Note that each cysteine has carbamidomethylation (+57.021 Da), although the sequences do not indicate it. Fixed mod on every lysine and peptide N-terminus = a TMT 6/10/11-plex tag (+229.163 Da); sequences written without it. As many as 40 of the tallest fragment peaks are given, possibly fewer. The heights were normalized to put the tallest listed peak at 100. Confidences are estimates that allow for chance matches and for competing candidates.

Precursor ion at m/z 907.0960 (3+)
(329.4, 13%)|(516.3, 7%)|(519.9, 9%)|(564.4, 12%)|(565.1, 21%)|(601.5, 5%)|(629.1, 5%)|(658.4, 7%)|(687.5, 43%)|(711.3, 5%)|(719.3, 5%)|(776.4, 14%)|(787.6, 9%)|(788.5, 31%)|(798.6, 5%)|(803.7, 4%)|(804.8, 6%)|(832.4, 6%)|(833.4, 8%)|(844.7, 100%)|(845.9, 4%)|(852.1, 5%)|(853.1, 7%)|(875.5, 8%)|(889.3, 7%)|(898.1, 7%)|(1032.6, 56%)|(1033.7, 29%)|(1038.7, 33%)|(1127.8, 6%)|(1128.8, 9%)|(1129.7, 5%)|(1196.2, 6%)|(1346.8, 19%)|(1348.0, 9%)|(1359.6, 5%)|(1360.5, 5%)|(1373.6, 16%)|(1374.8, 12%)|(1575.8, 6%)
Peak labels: y3 +PGR (329.4), y12 (1373.6), y12++ (687.5), y15++ +PGC (844.7), b5 (719.3), b6 +L (832.4), b8 +AE (1032.6), b11 +PGC (1346.8), b20++ (1196.2), b8 M+1 (1033.7), b11 M+1 (1348.0), y12 M+1 (1374.8)
Assignment: GFADVLAEPGCPPDLVCM(+15.99)SEPGR (90%)
Mods: oxidation on M18
Elemental formula: C113[13C]4H184N29[15N]O38S3
Precursor error: +0.3 ppm
Matched intensity: 55%
Cleavages seen: 5 of 22
From protein: ornithine decarboxylase (PAPYR_4809, A0ABQ8UNI4)
Position in protein: 227-249
Stretches of unproven order: G1-V5, A7-E8, P9-C11, P12-E20, P21-R23

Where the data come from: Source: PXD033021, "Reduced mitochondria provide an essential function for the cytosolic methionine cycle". Source organism: Paratrimastix pyriformis. Sample conditions: material: cells; tmt channels: differential centrifugation subcellular fractions (LOPIT). Proteolysis: trypsin. Spectra were recorded on Orbitrap Fusion using CID fragmentation. Fragment m/z values are accurate only to about 0.5.